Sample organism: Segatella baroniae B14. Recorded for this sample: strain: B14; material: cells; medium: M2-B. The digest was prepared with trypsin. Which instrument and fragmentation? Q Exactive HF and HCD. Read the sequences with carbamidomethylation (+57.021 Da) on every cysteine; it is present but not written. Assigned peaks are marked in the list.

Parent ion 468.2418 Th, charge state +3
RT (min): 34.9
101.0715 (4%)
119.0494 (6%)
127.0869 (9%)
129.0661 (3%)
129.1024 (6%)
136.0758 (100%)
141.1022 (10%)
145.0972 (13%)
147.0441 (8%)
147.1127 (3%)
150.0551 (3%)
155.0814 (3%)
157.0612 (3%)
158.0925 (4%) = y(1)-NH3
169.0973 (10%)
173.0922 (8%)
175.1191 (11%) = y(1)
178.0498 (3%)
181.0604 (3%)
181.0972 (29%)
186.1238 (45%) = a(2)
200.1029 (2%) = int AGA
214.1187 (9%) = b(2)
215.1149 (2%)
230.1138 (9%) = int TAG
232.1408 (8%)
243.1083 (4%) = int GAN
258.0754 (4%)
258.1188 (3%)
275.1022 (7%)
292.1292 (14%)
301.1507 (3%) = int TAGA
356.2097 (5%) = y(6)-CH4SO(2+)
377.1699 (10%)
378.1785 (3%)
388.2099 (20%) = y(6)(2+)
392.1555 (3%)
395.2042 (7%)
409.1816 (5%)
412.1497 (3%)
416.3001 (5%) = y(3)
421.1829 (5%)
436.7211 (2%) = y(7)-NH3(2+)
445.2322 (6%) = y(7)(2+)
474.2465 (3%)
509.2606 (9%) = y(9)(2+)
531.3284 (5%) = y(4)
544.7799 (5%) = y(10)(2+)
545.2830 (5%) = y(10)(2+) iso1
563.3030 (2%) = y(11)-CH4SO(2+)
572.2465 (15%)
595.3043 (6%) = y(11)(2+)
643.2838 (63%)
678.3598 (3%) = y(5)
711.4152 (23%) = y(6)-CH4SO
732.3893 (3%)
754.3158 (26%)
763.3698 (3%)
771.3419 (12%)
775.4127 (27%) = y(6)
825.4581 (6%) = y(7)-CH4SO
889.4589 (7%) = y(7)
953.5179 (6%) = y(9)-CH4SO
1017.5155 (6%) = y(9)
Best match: NVTAGANPM(ox)DLKR
Confidence: 0.99
Theoretical neutral mass: 1401.7034 Da
From protein: Chaperonin GroEL (groL, D8DZI6)
Protein's organism: Segatella baroniae